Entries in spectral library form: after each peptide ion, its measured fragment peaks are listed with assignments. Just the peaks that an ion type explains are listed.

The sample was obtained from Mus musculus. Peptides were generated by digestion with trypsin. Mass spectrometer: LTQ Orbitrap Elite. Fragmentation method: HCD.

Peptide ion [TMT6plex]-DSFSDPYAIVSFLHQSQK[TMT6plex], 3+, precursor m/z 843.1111
[110.071,32](Imm-H)  [120.081,14](Imm-F)  [136.076,13](Imm-Y)  [187.108,3](int VS)  [207.112,4](int SF-CO)  [223.153,3](int LH-CO)  [230.170,38](tag ion)  [233.128,12](int PY-CO)  [235.106,3](int SF)  [251.149,6](int LH)
[261.124,7](int PY)  [266.124,6](int HQ)  [332.161,10](int PYA)  [345.198,9](b1)  [376.275,19](y1)  [404.235,2](a2)  [428.746,4](y5 2+)  [432.228,9](b2)  [504.336,12](y2)  [551.300,5](a3)
[579.300,8](b3)  [591.367,32](y3)  [648.316,3](b4-H2O)  [666.333,9](b4)  [701.411,2](y4-H2O)  [702.396,9](y4-NH3)  [719.427,17](y4)  [763.343,5](b5-H2O)  [781.357,100](b5)  [856.482,14](y5)
[878.406,11](b6)  [969.574,4](y6)  [1013.483,5](a7)  [1041.466,10](b7)  [1084.514,3](a8)  [1112.509,25](b8)  [1203.683,2](y8)  [1225.593,4](b9)
Match probability: 99%

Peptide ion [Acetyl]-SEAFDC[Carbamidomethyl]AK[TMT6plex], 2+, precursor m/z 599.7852
[102.055,28](a1)  [120.081,31](Imm-F)  [133.044,6](Imm-C(cam))  [191.118,14](int AF-CO)  [219.112,6](int AF)  [230.170,37](tag ion)  [235.107,5](int FD-CO)  [241.082,100](b2-H2O)  [259.093,34](b2)  [263.103,8](int FD)
[330.129,29](b3)  [376.275,64](y1)  [447.312,50](y2)  [607.344,60](y3)  [722.374,43](y4)  [869.439,16](y5)
Match probability: 99%

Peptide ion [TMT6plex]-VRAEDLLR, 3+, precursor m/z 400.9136
[102.055,11](Imm-E)  [112.087,18](Imm-R-NH3)  [157.109,5](y1-H2O)  [158.093,28](y1-NH3)  [175.119,100](y1)  [199.181,11](int LL-CO)  [201.087,4](int AE)  [201.123,11](int DL-CO)  [227.176,5](int LL)  [229.118,6](int DL)
[230.171,57](tag ion)  [243.174,17](b2 2+)  [245.076,4](int ED)  [271.176,19](y2-NH3)  [278.693,4](b3 2+)  [288.203,23](y2)  [301.244,17](a1)  [316.113,11](int AED)  [329.239,19](b1)  [343.214,23](b4 2+)
[428.239,4](y7-NH3 2+)  [457.272,6](b6 2+)  [468.314,36](b2-NH3)  [516.316,23](y4)  [668.394,6](b4-NH3)  [716.393,14](y6)  [783.422,12](b5-NH3)  [800.443,11](b5)
Match probability: 99%